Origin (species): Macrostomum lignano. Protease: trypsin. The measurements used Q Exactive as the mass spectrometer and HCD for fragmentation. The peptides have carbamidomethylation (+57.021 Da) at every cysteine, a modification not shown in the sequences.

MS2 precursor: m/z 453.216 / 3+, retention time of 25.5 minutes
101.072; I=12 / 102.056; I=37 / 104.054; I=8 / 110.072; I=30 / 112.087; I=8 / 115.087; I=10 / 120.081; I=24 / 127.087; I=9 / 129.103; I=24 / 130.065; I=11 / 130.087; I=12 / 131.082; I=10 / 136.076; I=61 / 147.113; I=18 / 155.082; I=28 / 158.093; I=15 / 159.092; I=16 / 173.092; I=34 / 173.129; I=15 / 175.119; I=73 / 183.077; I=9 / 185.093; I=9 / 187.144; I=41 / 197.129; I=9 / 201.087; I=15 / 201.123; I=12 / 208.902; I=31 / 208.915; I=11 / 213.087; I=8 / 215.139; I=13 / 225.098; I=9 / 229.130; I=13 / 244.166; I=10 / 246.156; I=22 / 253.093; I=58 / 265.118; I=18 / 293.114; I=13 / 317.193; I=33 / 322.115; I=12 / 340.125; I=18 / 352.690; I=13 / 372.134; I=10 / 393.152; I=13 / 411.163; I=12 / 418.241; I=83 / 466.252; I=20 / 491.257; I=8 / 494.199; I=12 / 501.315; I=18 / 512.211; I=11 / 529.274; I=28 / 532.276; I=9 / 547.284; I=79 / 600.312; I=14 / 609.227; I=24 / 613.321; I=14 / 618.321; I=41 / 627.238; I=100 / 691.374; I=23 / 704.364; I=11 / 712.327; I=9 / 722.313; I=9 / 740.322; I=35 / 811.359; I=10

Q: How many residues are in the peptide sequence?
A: It has 13 residues.

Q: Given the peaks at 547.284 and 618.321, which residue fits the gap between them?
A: The distance between the peaks is 71.037, which fits the residue mass of alanine (A), 71.037.

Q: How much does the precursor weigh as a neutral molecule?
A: The m/z less the proton mass (1.00728), all multiplied by 3, is 1356.626 Da.

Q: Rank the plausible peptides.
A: DHSATDLAETAAR [99%]

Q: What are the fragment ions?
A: 102.056 immonium E, 110.072 immonium H, 112.087 immonium R-17, 155.082 internal AT-18, 158.093 y1-17, 173.092 internal AT, 175.119 y1, 183.077 internal AE-18, 201.087 internal AE, 225.098 a2, 229.130 y2-17, 246.156 y2, 253.093 b2, 317.193 y3, 322.115 b3-18, 340.125 b3, 393.152 b4-18, 411.163 b4, 418.241 y4, 494.199 b5-18, 512.211 b5, 529.274 y5-18, 547.284 y5, 600.312 y6-18, 609.227 b6-18, 618.321 y6, 627.238 b6, 712.327 a7, 722.313 b7-18, 740.322 b7, 811.359 b8